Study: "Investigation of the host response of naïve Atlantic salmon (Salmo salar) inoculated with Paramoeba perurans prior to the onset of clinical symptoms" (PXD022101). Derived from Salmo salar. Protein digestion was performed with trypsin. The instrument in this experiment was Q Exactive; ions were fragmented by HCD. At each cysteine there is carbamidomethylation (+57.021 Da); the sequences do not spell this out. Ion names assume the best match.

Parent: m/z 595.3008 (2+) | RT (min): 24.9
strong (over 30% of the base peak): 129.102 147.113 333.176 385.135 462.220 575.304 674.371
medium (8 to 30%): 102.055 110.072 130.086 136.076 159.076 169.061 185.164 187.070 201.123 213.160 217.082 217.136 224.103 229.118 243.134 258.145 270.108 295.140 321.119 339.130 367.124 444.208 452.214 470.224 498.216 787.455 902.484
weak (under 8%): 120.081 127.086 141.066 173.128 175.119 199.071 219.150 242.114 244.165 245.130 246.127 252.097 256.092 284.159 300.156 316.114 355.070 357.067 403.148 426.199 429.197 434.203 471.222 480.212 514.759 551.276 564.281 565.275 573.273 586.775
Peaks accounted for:
y1+: 147.11
y3+: 333.18
y4+: 462.22
y5+: 575.30
y6+: 674.37
y7+: 787.46
y8+: 902.48
b2+: 187.07
b4+: 403.15
y1-H2O+: 129.10
y1-NH3+: 130.09
y2-H2O+: 258.15
y4-H2O+: 444.21
b2-H2O+: 169.06
b3-H2O+: 270.11
b4-H2O+: 385.14
b5-H2O+: 498.22
a1+: 102.06
a2+: 159.08
int IV-CO: 185.16
int TD-H2O: 199.07
int DI-CO: 201.12
int IV: 213.16
int TD: 217.08
int DI: 229.12
int LE: 243.13
int LEG: 300.16
int EGE: 316.11
int LEGE: 429.20
Leading candidate: EGTDIVLEGEK
Certainty: secure
Close rivals: -
Formula: C50H84N12O21
Theoretical neutral mass: 1188.5874 Da
Precursor mass error: -0.3 ppm
Cleavages seen: 8 of 10
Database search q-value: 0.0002
From protein: LOW QUALITY PROTEIN: complement C3 (LOC106586139, A0A1S3PMF1)
Precursor neutral mass: 1188.587 Da